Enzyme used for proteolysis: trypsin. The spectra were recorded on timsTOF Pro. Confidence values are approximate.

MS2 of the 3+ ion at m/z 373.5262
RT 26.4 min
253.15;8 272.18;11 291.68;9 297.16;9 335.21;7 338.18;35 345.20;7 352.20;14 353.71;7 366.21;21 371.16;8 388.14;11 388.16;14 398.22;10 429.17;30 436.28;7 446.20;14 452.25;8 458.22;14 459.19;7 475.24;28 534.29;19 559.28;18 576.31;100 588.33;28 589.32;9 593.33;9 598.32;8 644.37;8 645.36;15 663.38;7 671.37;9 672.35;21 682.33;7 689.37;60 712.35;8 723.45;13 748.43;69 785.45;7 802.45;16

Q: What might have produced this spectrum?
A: SGGDLTLHYR [99%]

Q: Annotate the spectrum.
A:
* 338.18 = y2
* 475.24 = y3
* 588.33 = y4
* 689.37 = y5
* 802.45 = y6
* 458.22 = y3-NH3
* 671.37 = y5-H2O
* 672.35 = y5-NH3
* 352.20 = TLH internal

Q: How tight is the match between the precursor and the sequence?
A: Referenced to the computed m/z of 373.5245, the error is +4.6 ppm.

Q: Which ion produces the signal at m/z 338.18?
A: The ion y2 gives the peak at m/z 338.18; it corresponds to the last 2 residues (YR), charge 1+.

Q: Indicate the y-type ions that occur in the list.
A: y2, y3, y4, y5 and y6.